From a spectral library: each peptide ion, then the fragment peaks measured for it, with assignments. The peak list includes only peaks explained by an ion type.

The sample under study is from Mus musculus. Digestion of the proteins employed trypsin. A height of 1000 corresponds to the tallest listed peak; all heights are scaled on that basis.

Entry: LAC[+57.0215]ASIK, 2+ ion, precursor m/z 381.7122
129.1023  460 "y1-18"
130.0862  213 "y1-17"
147.1128  357 "y1"
157.1330  63 "a2"
201.1229  47 "y4-17^2"
260.1968  90 "y2"
303.1137  65 "internal AC[+57.0215]A"
347.2297  104 "y3"
418.2655  148 "y4"
649.3328  1000 "y6"
Confidence in the match: confident, 99%